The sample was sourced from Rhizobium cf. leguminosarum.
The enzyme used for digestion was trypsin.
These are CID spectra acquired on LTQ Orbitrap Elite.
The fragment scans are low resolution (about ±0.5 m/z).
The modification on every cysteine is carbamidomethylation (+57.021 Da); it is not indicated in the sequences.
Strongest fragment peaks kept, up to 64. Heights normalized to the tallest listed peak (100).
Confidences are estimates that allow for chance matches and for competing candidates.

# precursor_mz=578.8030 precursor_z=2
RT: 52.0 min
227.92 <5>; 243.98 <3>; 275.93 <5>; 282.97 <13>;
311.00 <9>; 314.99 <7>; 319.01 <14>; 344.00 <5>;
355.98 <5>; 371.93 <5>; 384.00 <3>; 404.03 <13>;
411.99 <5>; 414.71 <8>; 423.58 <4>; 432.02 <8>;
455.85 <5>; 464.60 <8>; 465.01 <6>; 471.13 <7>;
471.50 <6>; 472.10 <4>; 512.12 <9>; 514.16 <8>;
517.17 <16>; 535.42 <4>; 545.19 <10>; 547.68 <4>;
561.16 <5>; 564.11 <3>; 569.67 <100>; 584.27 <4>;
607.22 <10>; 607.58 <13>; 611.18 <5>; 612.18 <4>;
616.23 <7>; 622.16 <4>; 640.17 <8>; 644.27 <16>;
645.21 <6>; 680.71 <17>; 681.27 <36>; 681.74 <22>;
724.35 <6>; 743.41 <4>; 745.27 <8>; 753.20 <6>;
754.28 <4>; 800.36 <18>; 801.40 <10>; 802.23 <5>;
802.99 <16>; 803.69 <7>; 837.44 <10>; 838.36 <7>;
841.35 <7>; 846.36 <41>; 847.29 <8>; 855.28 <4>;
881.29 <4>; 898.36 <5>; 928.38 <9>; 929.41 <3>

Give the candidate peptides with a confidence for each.
- YFTEVLQTR - 0.99

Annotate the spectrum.
y3 404.03
y4 517.17
y5 616.23
y6 745.27
y7 846.36
y7(2+) 423.58
b2 311.00
b3 411.99
b5 640.17
b6 753.20
b7 881.29
y7-18(2+) 414.71
b5-18 622.16
a2 282.97
a3 384.00
p-18(2+) 569.67
y7 13C 847.29

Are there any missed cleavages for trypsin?
Zero missed sites.

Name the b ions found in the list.
b2, b3, b5, b6 and b7.

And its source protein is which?
3-hydroxyacyl-CoA dehydrogenase (A4A59_28885, A0A154IBV9, Rhizobium leguminosarum), residues 287 to 295 (not unique: other genes encoding it, 22).